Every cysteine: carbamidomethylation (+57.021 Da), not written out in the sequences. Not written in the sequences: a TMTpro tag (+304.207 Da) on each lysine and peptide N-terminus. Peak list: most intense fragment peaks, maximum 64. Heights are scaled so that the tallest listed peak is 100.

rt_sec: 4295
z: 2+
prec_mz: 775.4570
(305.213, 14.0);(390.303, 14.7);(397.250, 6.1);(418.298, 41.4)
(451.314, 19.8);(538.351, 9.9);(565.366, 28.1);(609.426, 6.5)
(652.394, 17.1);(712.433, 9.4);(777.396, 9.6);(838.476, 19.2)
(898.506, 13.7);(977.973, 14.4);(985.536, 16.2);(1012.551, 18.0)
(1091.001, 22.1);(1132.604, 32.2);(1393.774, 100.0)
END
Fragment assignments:
451.314,y1+
538.351,y2+
652.394,y3+
838.476,y4+
985.536,y5+
1132.604,y6+
418.298,b1+
565.366,b2+
712.433,b3+
898.506,b4+
1012.551,b5+
390.303,a1+
305.213,whole tag
Proposed peptides:
  LFFWNSK, probability 0.99
Precursor mass error: +2.9 ppm | Matched intensity: 62% | Protein match: Cytoplasmic aconitate hydratase (ACO1, P21399) | Position in protein: 633-639

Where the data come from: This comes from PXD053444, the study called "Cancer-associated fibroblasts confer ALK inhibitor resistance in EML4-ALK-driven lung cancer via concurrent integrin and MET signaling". Derived from Homo sapiens. Sample conditions: run type: fraction series; extract: whole proteome (no phospho-enrichment); tmt channels: vehicle (DMSO) or ALK inhibitor (AL1), monoculture or coculture with fibroblasts, 4 replicates each; fraction: 16. Digestion: trypsin. Instrument of acquisition: Q Exactive.